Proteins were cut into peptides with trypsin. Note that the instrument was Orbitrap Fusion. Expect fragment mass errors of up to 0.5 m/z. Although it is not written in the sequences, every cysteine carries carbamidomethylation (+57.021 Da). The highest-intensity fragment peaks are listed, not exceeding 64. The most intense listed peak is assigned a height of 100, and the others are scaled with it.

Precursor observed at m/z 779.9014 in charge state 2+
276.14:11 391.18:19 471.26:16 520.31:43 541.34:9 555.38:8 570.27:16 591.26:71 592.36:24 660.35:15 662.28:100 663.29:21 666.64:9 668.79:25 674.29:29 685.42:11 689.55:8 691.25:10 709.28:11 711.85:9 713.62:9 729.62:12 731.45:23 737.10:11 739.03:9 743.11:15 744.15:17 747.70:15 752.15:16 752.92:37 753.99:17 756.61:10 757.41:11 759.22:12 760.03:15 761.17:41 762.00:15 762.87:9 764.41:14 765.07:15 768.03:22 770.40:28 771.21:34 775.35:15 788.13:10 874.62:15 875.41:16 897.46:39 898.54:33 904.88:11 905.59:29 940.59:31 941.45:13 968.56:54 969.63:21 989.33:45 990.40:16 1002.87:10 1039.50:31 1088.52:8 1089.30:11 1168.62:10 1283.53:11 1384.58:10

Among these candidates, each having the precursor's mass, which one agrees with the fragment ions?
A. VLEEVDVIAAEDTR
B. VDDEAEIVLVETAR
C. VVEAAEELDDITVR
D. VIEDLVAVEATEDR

Pick A, VLEEVDVIAAEDTR. Matching b and y ions: 19 for A, 1 for B, 2 for C and 8 for D.

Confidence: high
Ions assigned: 276.14 [y_2], 391.18 [y_3], 471.26 [b_4], 520.31 [y_4], 570.27 [b_5], 591.26 [y_5], 592.36 [y_5 iso1], 662.28 [y_6], 663.29 [y_6 iso1], 685.42 [b_6], 757.41 [y_7-18], 771.21 [precursor-18(2+)], 775.35 [y_7], 897.46 [b_8], 968.56 [b_9], 969.63 [b_9 iso1], 989.33 [y_9], 990.40 [y_9 iso1], 1039.50 [b_10], 1088.52 [y_10], 1168.62 [b_11], 1283.53 [b_12], 1384.58 [b_13]